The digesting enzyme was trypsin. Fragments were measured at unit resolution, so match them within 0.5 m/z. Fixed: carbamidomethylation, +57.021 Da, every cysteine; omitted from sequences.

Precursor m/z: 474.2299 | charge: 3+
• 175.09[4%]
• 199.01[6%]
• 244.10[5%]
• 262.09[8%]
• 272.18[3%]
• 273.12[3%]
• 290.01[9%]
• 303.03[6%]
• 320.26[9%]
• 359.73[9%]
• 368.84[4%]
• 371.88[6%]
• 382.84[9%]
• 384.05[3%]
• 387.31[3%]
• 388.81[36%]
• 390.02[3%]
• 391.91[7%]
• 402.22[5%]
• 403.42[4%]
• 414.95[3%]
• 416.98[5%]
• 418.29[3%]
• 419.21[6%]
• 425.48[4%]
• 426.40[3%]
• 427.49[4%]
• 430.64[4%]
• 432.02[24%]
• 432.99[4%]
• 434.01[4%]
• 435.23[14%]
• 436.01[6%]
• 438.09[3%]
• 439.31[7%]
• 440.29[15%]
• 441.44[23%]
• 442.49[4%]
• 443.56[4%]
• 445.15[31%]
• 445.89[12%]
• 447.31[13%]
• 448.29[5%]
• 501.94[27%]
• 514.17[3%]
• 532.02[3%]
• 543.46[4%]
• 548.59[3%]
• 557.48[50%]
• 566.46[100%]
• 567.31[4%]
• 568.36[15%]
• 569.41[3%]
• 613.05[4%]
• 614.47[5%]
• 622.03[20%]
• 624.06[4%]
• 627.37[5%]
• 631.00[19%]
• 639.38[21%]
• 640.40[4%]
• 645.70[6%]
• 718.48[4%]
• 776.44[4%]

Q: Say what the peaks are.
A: y9++ 566.46, y9-H2O++ 557.48, y6++ 388.81, y7++ 445.15, y8++ 501.94, y5 639.38, y10-H2O++ 622.03, y10++ 631.00, y4 568.36, y3 440.29, b6-H2O++ 382.84, y5++ 320.26, b2 290.01, a2 262.09, b3 419.21, y5 iso1 640.40, y6 776.44, y1 175.09, y4 iso1 569.41

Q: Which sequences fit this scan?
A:
1) CEELLHAQHQR, 99%

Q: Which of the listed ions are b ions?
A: b2 and b3.

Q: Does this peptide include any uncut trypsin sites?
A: None.